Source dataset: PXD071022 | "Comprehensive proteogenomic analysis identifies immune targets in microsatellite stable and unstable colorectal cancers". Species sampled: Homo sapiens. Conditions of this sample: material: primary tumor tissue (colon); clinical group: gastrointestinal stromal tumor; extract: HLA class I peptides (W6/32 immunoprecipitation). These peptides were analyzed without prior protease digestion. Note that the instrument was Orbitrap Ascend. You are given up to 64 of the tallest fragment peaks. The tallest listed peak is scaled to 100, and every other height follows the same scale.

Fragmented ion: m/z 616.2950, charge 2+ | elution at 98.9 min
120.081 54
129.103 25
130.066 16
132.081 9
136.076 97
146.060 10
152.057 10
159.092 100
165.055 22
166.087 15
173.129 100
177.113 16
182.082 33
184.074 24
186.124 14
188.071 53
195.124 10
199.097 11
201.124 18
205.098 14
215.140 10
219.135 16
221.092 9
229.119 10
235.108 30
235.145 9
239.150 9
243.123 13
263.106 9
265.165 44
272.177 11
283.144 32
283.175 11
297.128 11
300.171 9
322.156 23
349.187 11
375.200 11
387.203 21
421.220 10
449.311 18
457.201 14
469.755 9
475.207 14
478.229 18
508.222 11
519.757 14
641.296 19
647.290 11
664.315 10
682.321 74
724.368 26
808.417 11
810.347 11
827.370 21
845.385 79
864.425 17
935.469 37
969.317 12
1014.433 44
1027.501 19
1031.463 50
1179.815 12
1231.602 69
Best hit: SLWYGKEYW
Estimated confidence: 99%
PTMs: none | Precursor error: +3.6 ppm | Taxon: Homo sapiens | Observed mass: 1230.575 Da | Stretches of unproven order: S1-L2, G5-E7
Annotated peaks: 136.076 -> imm Y, 159.092 -> imm W, 173.129 -> a2, 186.124 -> internal GK, 201.124 -> b2, 205.098 -> y1, 221.092 -> internal YG, 272.177 -> internal LW-CO, 300.171 -> internal LW, 349.187 -> internal YGK, 387.203 -> b3, 478.229 -> internal YGKE, 664.315 -> y5-H2O, 682.321 -> y5, 827.370 -> y6-H2O, 845.385 -> y6, 864.425 -> b7, 1014.433 -> y7-NH3, 1031.463 -> y7